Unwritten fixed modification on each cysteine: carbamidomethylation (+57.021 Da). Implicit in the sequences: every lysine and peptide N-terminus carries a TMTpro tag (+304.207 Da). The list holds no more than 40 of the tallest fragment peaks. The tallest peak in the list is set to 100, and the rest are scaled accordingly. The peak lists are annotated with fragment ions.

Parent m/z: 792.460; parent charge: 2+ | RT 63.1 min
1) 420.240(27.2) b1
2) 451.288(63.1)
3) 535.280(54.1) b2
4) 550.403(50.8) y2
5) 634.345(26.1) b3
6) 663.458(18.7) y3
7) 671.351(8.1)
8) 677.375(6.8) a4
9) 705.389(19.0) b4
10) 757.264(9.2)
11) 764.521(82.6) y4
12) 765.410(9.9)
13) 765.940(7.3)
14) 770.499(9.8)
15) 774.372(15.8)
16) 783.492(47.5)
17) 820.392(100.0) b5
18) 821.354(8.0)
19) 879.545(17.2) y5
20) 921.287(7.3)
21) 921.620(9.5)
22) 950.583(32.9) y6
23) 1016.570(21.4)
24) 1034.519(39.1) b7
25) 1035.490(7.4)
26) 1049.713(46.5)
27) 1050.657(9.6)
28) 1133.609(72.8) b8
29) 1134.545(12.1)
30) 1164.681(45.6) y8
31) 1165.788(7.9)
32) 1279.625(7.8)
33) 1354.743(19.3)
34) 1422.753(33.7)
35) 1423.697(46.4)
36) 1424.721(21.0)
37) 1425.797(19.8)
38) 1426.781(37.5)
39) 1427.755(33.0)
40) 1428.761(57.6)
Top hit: DDVADTIVK
Estimated probability: 99%
Modifications: only the fixed ones; Calculated monoisotopic mass: 1582.9063 Da; Matched intensity: 51%; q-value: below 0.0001; Source protein: L-arabinose-binding periplasmic protein AraF (KY5_6183, A0A291QHL6); Protein positions: 333-341; Precursor neutral mass: 1582.905 Da; Order not fixed by the main ion series: none

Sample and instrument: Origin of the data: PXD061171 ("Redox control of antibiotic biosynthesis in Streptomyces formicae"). The analysed material came from Streptomyces formicae. Sample details: material: whole-cell biomass; medium: SFM agar; time: 5 days growth. For digestion, trypsin was used. Run on Orbitrap Eclipse, fragmented with CID.